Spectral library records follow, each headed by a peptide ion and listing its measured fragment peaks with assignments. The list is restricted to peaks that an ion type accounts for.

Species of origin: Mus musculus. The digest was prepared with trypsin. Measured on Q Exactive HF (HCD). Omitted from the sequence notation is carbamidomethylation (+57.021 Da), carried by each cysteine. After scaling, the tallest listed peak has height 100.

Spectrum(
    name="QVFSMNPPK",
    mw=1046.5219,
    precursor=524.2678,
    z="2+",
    masses=[120.080, 129.102, 130.086, 147.112, 200.138, 210.123, 228.133, 244.164, 328.167, 341.217, 438.233, 455.259, 515.260, 586.300, 673.332, 689.303, 802.389, 820.407],
    heights=[100, 64, 32, 54, 47, 16, 11, 33, 8, 94, 8, 11, 17, 10, 34, 19, 7, 54],
    assignment=["imm. F", "y1-H2O", "y1-NH3", "y1", "a2", "b2-H2O", "b2", "y2", "y6-H2O^2+", "y3", "y4-NH3", "y4", "parent-H2O^2+", "y5", "y6", "b6-H2O", "y7-H2O", "y7"]
)
Est. probability: 99%